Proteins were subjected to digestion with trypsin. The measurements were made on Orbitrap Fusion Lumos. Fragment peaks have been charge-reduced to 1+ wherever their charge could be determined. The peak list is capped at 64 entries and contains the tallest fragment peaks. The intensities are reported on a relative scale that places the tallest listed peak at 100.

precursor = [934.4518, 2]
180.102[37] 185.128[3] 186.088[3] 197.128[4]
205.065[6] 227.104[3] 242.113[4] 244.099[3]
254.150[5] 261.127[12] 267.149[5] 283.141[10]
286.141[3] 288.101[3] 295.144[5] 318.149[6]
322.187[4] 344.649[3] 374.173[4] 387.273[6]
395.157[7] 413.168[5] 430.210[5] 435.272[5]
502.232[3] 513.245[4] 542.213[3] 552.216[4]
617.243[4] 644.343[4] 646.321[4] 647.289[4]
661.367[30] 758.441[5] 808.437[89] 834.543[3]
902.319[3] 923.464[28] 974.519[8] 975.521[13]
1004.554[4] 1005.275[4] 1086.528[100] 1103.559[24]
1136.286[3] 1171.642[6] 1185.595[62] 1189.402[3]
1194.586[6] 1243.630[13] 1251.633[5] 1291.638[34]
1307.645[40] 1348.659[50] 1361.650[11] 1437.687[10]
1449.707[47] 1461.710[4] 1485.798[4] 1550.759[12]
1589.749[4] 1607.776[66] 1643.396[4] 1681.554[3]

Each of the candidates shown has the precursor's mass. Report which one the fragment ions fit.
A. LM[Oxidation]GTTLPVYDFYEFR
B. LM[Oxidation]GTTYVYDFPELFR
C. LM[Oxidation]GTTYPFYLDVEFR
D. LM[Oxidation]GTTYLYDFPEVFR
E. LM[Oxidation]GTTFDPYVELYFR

LM[Oxidation]GTTYVYDFPELFR, choice B. Series b and y, matched ions: 7 for A, 13 for B, 8 for C, 8 for D and 7 for E.

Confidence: high, 99%
Peak labels:
y2 322.187
y3 435.272
y5 661.367
y6 808.437
y7 923.464
y8 1086.528
y9 1185.595
y10 1348.659
y11 1449.707
y12 1550.759
y13 1607.776
b2 261.127
b3 318.149
y5-17 644.343
b2-64 197.128
b3-64 254.150
b5-18 502.232
int M[Oxidation]G 205.065
int PE 227.104
int FPE 374.173